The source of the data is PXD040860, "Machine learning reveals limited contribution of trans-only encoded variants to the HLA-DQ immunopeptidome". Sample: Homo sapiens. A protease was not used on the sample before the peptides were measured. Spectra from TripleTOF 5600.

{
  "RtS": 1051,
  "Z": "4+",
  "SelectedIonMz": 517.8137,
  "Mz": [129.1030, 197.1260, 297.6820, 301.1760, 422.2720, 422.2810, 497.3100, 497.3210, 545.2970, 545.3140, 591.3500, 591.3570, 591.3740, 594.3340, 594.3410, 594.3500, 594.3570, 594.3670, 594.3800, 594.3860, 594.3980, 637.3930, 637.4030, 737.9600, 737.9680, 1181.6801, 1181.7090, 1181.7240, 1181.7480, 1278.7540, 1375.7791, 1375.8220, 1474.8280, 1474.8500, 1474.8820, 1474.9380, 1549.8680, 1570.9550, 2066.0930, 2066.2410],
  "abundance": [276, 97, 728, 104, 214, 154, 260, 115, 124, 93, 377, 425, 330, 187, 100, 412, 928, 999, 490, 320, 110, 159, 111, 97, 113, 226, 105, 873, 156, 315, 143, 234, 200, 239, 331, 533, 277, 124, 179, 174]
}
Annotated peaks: 297.6820 y6(2+); 497.3100 y5; 591.3570 b11(2+); 594.3570 y6; 637.4030 b6; 1181.7090 b11; 1278.7540 b12; 1375.8220 b13; 1474.8820 b14
Candidate peptides: {"APKQVIKPTFAPPVPPVKPG": 0.90}
Modified residues: none
Elemental formula: C100H162N24O23
Matched intensity: 30%
From protein: Disintegrin and metalloproteinase domain-containing protein 8 (ADAM8, P78325)
Measured neutral mass: 2067.226 Da
Residues the ladder does not order: A1-I6, K7-A11, P16-G20